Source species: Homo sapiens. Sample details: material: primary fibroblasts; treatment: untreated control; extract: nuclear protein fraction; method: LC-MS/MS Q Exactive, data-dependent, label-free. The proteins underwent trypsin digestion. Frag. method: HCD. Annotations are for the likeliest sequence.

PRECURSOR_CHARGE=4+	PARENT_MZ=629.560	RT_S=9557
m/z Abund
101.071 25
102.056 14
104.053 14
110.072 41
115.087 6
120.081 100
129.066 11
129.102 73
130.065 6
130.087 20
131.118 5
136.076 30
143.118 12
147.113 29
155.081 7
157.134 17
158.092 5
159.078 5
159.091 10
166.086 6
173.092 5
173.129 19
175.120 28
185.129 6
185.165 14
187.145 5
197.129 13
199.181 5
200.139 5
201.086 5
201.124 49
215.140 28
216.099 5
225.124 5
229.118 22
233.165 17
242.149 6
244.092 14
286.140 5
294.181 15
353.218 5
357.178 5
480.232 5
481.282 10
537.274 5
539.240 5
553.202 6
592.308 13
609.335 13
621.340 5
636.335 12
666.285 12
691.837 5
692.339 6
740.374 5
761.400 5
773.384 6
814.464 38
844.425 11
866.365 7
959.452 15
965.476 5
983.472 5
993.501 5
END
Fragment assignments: 147.113 -> y1, 294.181 -> y2, 636.335 -> y5, 773.384 -> y6, 844.425 -> y7, 959.452 -> y8, 480.232 -> y8^2, 129.102 -> y1-18, 130.087 -> y1-17, 692.339 -> y12-18^2, 225.124 -> b2-18, 353.218 -> b3-18, 481.282 -> b4-18, 609.335 -> b5-18, 740.374 -> b6-18, 983.472 -> b8-18, 102.056 -> a1, 215.140 -> a2, 357.178 -> int(QDI), 101.071 -> Imm-Q, 104.053 -> Imm-M, 110.072 -> Imm-H, 120.081 -> Imm-F
Best candidate: ELKQQMQDIQ[Deamidated]AEIDAHNDIFK
Confidence: uncertain
Other candidates: ELKQQMQ[Deamidated]DIQAEIDAHNDIFK (outside chance); ELKQQMQDIQAEIDAHNDIFK with an M+1 precursor (outside chance)
Organism: Homo sapiens
Neutral mass: 2514.211 Da